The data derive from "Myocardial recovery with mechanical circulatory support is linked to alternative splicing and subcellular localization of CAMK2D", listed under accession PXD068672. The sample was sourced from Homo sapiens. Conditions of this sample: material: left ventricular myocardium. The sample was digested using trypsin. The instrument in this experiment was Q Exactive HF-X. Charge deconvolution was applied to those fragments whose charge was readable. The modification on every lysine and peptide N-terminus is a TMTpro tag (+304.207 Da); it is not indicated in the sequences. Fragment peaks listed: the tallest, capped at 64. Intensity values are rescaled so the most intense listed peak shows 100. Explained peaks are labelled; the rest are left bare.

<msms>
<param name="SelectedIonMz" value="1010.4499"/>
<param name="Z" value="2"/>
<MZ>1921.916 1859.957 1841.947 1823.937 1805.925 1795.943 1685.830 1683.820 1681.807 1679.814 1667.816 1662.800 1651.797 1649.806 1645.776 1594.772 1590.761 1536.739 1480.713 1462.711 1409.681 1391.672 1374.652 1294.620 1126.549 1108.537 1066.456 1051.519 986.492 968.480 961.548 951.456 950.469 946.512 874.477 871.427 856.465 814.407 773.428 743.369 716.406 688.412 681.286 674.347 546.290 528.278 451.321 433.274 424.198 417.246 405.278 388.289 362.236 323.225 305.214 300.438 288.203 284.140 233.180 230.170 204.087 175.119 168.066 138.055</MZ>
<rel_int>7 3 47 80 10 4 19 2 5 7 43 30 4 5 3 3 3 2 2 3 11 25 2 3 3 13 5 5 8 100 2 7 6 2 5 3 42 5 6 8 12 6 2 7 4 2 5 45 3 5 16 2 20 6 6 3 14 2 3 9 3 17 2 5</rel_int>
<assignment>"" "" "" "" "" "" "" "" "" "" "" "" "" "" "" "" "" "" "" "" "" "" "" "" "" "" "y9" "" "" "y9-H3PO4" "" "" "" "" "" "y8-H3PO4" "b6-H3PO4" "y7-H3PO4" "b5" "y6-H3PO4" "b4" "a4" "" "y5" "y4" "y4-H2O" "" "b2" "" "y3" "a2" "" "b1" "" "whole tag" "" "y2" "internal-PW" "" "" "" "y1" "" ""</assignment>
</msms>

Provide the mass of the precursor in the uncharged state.
Neutral mass: 2018.885 Da; formula: (m/z − 1.00728) × 2.

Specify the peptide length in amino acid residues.
Number of residues: 15.

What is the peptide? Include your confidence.
GAPWGT[+79.9663]PGAS[+79.9663]QEELR
Match probability: 99%

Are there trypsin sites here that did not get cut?
No.

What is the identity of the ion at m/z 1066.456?
That's y9 at m/z 1066.456, in other words the last 9 residues (PGASQEELR), charge 1+.

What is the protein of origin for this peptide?
Striated muscle preferentially expressed protein kinase (SPEG, Q15772), residues 444 to 458.